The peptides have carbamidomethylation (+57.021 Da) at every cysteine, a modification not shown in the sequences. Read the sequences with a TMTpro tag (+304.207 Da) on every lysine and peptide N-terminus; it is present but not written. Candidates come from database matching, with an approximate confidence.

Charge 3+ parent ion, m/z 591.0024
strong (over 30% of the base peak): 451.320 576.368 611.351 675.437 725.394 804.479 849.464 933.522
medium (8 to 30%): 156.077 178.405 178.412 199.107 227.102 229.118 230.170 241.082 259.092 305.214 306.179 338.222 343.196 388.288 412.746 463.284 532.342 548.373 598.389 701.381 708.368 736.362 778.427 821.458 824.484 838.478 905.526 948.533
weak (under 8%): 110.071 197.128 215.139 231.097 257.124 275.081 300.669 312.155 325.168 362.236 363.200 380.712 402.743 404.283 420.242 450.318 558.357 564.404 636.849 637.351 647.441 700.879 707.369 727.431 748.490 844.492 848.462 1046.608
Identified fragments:
b3 576.368
b6 933.522
b4 675.437
y1 451.320
b5 804.479
y3 725.394
y2 611.351
y3-NH3 708.368
b2 463.284
int EE 259.092
tag ion 305.214
a3 548.373
y4 838.478
int EE-H2O 241.082
y4-NH3 821.458
int VE 229.118
a6 905.526
y2 2+ 306.179
a4 647.441
b3-H2O 558.357
int TL-H2O 197.128
int TL 215.139
b7 1046.608
int NC 275.081
int EE-CO 231.097
b1 362.236
y3 2+ 363.200
Plausible peptides:
  GTLVEEINCK, probability 0.99
Mods: only the fixed ones | Calculated mass: 1769.9843 Da | Precursor mass error: +0.6 ppm | Share of listed intensity explained: 67% | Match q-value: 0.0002 | Protein: Microtubule-actin cross-linking factor 1, isoforms 1/2/3/4/5 (MACF1, Q9UPN3) | Protein positions: 4380-4389 | Protein's organism: Homo sapiens | Observed mass: 1769.985 Da

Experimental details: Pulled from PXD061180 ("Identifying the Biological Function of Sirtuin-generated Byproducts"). The material is from Homo sapiens. Sample conditions: strain: HCT116; material: cell lysate; extract: soluble fraction after 48-58 °C heat gradient; multiplexed treatments: water control, O-acetyl-ADP-ribose, ADP-ribose, nicotinamide, NAD, AMP (1 mM each). Proteolytic enzyme: trypsin. Peptides were fragmented with HCD and the spectra were recorded on Orbitrap Fusion Lumos.